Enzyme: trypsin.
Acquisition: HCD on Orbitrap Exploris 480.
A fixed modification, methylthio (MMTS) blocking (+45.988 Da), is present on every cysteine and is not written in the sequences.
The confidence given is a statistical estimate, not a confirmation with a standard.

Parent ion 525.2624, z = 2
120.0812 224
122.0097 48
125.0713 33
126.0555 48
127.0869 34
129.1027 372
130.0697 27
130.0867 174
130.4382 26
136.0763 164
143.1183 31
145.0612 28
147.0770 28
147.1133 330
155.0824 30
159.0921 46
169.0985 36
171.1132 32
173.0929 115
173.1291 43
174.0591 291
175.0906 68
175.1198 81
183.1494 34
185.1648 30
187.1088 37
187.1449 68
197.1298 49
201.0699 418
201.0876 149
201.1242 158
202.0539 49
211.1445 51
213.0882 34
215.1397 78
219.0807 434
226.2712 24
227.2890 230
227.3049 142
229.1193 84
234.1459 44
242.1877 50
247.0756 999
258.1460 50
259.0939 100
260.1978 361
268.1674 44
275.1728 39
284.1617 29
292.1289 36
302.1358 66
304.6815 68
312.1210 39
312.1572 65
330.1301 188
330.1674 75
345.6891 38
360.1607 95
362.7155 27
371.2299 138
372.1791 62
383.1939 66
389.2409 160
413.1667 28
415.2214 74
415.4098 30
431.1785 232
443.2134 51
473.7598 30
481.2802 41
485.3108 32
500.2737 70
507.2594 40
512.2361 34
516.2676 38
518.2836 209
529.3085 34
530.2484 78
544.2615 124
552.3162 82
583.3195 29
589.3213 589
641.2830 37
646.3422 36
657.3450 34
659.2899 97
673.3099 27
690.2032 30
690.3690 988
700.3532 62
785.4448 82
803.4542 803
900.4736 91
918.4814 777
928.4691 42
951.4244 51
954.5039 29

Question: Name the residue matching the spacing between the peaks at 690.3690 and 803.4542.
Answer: The spacing of 113.0852 matches leucine or isoleucine (L/I), whose residue mass is 113.0841.

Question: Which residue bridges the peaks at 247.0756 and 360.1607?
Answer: The observed gap, 113.0851, agrees with the residue mass of leucine or isoleucine (L/I), 113.0841.

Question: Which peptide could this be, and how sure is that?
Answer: MDLTAEELK
ID confidence: confident, 99%
Competing matches: none

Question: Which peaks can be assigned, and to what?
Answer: 247.0756 b2, 690.3690 y6, 803.4542 y7, 918.4814 y8, 589.3213 y5, 219.0807 a2, 129.1027 y1-H2O, 260.1978 y2, 147.1133 y1, 431.1785 internal TAEE, 518.2836 y4, 330.1301 internal AEE, 130.0867 y1-NH3, 389.2409 y3, 201.1242 internal DL-CO, 201.0876 internal AE, 371.2299 y3-H2O, 173.0929 internal TA, 259.0939 internal EE, 360.1607 b3, 900.4736 y8-H2O, 229.1193 internal DL, 785.4448 y7-H2O, 215.1397 internal LT, 330.1674 internal DLT, 415.2214 internal LTAE, 500.2737 y4-H2O, 187.1449 internal LT-CO, 302.1358 internal TAE, 312.1572 internal DLT-H2O, 372.1791 internal EEL, 443.2134 internal AEEL, 242.1877 y2-H2O, 197.1298 internal LT-H2O, 312.1210 internal AEE-H2O, 345.6891 y6++, 155.0824 internal TA-H2O

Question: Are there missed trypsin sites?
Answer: The peptide contains none.

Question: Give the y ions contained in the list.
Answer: y1, y2, y3, y4, y5, y6, y7 and y8.